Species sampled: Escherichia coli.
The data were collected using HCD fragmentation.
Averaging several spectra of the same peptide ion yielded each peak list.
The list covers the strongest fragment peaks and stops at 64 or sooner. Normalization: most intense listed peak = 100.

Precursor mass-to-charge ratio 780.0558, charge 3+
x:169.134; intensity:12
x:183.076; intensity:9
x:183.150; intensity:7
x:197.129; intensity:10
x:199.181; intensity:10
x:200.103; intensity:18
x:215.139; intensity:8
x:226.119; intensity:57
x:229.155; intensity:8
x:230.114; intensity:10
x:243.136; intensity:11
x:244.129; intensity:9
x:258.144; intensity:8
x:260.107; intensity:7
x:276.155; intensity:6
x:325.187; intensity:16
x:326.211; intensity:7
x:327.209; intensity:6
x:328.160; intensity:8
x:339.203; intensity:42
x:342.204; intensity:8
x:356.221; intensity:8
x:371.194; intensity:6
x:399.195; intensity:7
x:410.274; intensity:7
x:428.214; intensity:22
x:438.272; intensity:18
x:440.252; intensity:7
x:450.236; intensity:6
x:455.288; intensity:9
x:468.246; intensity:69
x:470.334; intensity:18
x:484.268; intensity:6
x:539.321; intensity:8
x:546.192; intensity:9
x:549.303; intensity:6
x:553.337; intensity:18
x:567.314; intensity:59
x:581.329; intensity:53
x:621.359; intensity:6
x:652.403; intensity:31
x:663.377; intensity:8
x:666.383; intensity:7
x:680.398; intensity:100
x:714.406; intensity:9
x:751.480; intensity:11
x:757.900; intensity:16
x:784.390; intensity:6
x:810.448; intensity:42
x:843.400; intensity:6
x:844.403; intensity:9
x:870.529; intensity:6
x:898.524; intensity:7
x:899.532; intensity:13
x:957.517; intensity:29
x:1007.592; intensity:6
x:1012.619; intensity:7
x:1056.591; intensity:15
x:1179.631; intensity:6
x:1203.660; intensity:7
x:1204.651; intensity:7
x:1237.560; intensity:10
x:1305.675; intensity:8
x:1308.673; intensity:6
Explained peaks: [(183.08, "b2-NH3"), (200.10, "b2"), (328.16, "b3"), (399.20, "b4"), (470.33, "y4"), (751.48, "y7-H2O"), (784.39, "y14++"), (870.53, "y8"), (1007.59, "y9"), (1179.63, "y11"), (1308.67, "y12")]
Best hit: AQQAMQLMQEGN[Deamidated]HTDALPLLK
Estimated confidence: high, 90%
Other possibilities: nothing close
Modifications: deamidation on N12; Chemical formula: C99H164N28O33S2; Share of listed intensity explained: 10%; Bond coverage: 9 of 20; Residues whose order the peaks leave open: A1-Q2, M5-L7, M8-Q9, G11-N12, T14-L17, P18-K21